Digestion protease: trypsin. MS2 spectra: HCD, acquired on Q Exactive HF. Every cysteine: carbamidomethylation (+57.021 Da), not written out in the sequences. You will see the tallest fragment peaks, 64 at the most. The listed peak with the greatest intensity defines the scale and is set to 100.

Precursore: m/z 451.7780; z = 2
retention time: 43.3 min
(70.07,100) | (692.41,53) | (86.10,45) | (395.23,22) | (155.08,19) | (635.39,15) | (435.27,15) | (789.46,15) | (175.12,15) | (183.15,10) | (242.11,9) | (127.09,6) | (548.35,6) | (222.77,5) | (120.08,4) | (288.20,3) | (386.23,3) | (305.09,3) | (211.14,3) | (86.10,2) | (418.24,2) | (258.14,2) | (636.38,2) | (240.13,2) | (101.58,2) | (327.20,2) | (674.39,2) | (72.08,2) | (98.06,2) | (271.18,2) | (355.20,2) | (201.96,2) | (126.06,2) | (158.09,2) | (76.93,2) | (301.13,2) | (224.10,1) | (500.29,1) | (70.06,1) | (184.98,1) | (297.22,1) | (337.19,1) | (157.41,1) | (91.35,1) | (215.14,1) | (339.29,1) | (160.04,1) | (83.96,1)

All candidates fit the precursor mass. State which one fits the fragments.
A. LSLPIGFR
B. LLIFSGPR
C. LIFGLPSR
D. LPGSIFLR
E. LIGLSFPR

Chosen: D (LPGSIFLR).

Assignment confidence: 99%
Ions assigned: y1 175.12, y2 288.20, y3 435.27, y4 548.35, y5 635.39, y6 692.41, y7 789.46, y7++ 395.23, b2 211.14, b4 355.20, y1-NH3 158.09, y2-NH3 271.18, y3-NH3 418.24, y6-H2O 674.39, y7-H2O++ 386.23, b4-H2O 337.19, a2 183.15, a4 327.20, int(PG-CO) 127.09, int(PG) 155.08, int(PGS-H2O) 224.10, int(GSI-H2O) 240.13, int(PGS) 242.11, int(GSI) 258.14, imm P 70.07, imm L/I 86.10, imm F 120.08